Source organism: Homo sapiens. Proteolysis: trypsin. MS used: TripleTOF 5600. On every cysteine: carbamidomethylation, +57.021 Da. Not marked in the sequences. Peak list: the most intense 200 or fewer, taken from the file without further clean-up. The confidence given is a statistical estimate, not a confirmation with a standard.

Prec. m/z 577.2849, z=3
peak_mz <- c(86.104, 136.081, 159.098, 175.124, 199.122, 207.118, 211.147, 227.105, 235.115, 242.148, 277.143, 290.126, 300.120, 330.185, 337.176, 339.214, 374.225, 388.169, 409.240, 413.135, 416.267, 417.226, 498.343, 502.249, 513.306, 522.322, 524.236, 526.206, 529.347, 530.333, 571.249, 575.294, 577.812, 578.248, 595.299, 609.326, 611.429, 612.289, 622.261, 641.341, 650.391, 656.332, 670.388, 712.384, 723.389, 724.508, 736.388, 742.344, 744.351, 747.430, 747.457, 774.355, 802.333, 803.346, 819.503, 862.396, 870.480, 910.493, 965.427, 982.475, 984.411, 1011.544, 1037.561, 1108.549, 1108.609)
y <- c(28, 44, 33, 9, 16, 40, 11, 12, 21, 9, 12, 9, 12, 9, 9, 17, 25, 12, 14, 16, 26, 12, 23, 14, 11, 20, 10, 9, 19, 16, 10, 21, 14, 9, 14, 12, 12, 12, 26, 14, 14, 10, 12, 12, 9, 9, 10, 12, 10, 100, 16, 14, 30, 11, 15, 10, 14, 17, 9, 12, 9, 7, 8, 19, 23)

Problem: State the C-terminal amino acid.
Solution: Lysine (K)

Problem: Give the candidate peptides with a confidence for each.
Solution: AYSNWPTYPQLYVK
Chance of being right: 0.99
Other contenders: none close

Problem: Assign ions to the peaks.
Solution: 409.240 y3, 522.322 y4, 650.391 y5, 747.430 y6, 374.225 y6^2+, 910.493 y7, 1011.544 y8, 1108.609 y9, 622.261 b5, 802.333 b7-18, 803.346 b7-17, 965.427 b8-18

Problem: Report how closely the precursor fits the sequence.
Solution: m/z calculated: 577.2910. Resulting error: -10.6 ppm.

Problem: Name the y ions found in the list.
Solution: y3, y4, y5, y6, y7, y8 and y9.